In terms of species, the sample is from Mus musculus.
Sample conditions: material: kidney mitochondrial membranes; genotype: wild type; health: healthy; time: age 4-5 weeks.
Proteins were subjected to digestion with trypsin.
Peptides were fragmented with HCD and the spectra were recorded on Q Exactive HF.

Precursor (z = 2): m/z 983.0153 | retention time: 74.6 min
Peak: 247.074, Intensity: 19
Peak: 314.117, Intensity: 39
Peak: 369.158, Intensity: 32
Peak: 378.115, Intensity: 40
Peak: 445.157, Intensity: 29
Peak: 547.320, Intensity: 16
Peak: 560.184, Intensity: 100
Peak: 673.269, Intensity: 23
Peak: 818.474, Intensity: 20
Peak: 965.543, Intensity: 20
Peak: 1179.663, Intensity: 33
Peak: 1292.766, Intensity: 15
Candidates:
* [-17.0265]-QAMMDIITLFGLTANSKK (very likely, 90%)
Modifications: cyclisation to pyroglutamate on the N-terminus
Elemental formula: C87H145N21O26S2
Precursor error: +2.5 ppm
Intensity explained: 92%
Backbone bonds with an ion: 8 of 17
Neutral mass: 1964.016 Da
Order not shown by the fragments: Q1-M3, T8-L9, G11-T13, A14-K18
Fragment matches:
Peak: 247.074, Intensity: 19 internal-MD
Peak: 314.117, Intensity: 39 b3
Peak: 369.158, Intensity: 32 unassigned
Peak: 378.115, Intensity: 40 internal-MMD
Peak: 445.157, Intensity: 29 b4
Peak: 547.320, Intensity: 16 y5
Peak: 560.184, Intensity: 100 b5
Peak: 673.269, Intensity: 23 b6
Peak: 818.474, Intensity: 20 y8
Peak: 965.543, Intensity: 20 y9
Peak: 1179.663, Intensity: 33 y11
Peak: 1292.766, Intensity: 15 y12